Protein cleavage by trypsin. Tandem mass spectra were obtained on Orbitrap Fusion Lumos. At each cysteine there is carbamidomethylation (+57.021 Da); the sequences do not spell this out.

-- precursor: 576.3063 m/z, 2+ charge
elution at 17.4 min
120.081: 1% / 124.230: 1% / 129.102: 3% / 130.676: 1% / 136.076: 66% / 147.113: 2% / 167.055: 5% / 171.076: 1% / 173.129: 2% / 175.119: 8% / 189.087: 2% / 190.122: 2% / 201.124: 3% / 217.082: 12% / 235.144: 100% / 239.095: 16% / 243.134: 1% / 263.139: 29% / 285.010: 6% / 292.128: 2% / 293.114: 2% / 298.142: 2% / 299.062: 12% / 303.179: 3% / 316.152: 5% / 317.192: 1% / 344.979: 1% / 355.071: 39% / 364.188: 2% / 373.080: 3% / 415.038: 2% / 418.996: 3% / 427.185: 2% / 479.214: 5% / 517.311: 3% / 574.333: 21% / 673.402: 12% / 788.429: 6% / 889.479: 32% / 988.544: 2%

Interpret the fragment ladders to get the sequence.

Neutral mass 1150.598 Da (precursor m/z 576.3063, 2+).

y ions, from the C-terminus, starting at water plus a proton (19.018):
y1 175.119: +156.101 = R
y2 303.179: +128.060 = Q
y4 517.311: +214.132 = a gap consistent with L/I + T
y5 574.333: +57.022 = G
y6 673.402: +99.069 = V
y7 788.429: +115.027 = D
y8 889.479: +101.050 = T
y9 988.544: +99.065 = V
Last y ion to whole peptide (MH+): 163.06 = Y

Reading the b ions from the N-terminus, with a proton (1.007) as the start:
b2 263.139: +262.132 = a gap consistent with V + Y
b3 364.188: +101.049 = T
b4 479.214: +115.026 = D

Result: YVTDVG<gap 214.132>QR, incomplete where a mass is shown.

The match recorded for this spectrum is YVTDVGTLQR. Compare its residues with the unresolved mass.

214.132 = TL (calculated 214.132)
The peptide's calculated mass is 1150.598 Da.

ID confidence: 99%
Fragment matches:
ion	m/z
y1	175.119
y2	303.179
y4	517.311
y5	574.333
y6	673.402
y7	788.429
y8	889.479
y9	988.544
b2	263.139
b3	364.188
b4	479.214
a2	235.144
internal-VT-CO	173.129
internal-TD-CO	189.087
internal-VT	201.124
internal-TD	217.082
internal-VTD-H2O	298.142
internal-VTD	316.152
Y immonium	136.076